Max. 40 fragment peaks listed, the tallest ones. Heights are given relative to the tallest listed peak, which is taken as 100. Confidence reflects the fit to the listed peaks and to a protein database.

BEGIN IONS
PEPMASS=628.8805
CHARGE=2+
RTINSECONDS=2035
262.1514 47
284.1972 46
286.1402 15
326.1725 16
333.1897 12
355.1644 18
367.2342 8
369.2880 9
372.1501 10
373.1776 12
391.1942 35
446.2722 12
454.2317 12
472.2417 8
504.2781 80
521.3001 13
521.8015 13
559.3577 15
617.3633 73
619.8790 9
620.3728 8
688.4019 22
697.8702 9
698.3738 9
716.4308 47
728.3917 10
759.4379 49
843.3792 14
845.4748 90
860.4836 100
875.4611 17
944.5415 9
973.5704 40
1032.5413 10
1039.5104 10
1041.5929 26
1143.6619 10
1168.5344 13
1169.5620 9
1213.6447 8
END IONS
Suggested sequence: LGLLTAELLASR - 0.99
Theoretical neutral mass: 1255.7500 Da | Matched intensity: 37% | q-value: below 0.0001 | Protein match: Non-ribosomal peptide synthase/polyketide synthase (MXAN_4299, Q1D4E9) | Position in protein: 2597-2608 | Protein's organism: Myxococcus xanthus | Precursor neutral mass: 1255.746 Da
Marked peaks:
860.4836  y8
759.4379  y7
262.1514  y2
284.1972  b3
973.5704  y9
688.4019  y6
559.3577  y5
446.2722  y4
333.1897  y3
619.8790  precursor-H2O^2+
620.3728  precursor-NH3^2+
Likely also present: GEVSVQAGDPVEVLLESR (3+), giving b3 286.1402, y3 391.1942, b5 472.2417, y4 504.2781, y5 617.3633, y6 716.4308, y7 845.4748, y8 944.5415, b11 1039.5104, y9 1041.5929, y11 1213.6447

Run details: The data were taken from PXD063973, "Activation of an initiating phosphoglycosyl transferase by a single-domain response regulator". The specimen is from Myxococcus xanthus DK 1622. Experimental condition: strain: DK1622 background; material: cells. enzyme=trypsin. Fragmentation: HCD; instrument: Orbitrap Exploris 480.